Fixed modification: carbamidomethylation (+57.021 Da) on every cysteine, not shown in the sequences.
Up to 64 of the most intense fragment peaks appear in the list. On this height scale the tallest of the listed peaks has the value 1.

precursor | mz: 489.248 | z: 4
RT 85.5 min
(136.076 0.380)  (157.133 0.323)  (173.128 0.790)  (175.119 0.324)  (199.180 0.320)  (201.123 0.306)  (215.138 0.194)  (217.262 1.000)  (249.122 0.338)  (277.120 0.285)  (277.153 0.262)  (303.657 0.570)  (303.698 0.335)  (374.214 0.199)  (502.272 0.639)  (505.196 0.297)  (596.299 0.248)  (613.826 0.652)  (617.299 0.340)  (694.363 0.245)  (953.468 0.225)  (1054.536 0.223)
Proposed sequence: FEILPYHTMGEFKWR
Est. probability: 0.90
PTMs: none
Chemical formula: C94H132N22O22S
Monoisotopic mass: 1952.9607 Da
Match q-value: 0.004
Protein match: Pyruvate formate-lyase-activating enzyme (act, O68575)
Position in protein: 209-223
Protein's organism: Streptococcus mutans
Precursor neutral mass: 1952.963 Da
Fragment ions:
m/z 175.12: y1
m/z 953.47: y7
m/z 596.30: y9++
m/z 277.12: b2
m/z 249.12: a2
m/z 136.08: immonium Y

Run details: Organism(s): Streptococcus mutans serotype C. Sample details: material: cytoplasmic membrane; medium: Terleckyj defined medium; genotype: wild type. The peptides come from proteins digested with trypsin. Acquisition instrument: Q Exactive HF.